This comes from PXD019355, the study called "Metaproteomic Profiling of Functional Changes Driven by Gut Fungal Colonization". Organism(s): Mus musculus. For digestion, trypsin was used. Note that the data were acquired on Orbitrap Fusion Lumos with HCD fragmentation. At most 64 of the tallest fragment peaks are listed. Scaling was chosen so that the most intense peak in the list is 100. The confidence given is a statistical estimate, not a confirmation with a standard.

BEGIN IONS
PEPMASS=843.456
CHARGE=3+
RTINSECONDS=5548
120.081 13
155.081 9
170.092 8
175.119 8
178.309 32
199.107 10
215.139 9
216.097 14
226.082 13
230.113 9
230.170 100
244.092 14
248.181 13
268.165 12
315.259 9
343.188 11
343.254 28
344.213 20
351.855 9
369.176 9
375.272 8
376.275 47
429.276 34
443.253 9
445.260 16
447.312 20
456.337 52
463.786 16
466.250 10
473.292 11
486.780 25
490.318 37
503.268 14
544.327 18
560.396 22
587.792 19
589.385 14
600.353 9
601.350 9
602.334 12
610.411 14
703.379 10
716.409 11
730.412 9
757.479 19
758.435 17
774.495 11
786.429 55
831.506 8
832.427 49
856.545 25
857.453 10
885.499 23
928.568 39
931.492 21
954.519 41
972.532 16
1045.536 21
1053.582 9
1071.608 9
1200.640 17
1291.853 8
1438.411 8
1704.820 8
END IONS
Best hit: [+229.1629]-SGEVTEVNEALAENPGLVNK[+229.1629]
How sure: confident
Other contenders: -
Mods: a TMT 6/10/11-plex tag on the N-terminus and a TMT 6/10/11-plex tag on K20
Calculated mass: 2527.3535 Da
Cleavages seen: 10 of 19
Organism: Mus musculus
Peptide ends: one end was not made by the enzyme
Stretches of unproven order: S1-E3, E9-N14, P15-L17
Interpreted peaks:
  230.170 whole tag
  268.165 int PGL
  376.275 y1
  473.292 y2-NH3
  490.318 y2
  503.268 b3
  589.385 y3
  602.334 b4
  703.379 b5
  832.427 b6
  856.545 y6
  931.492 b7
  1045.536 b8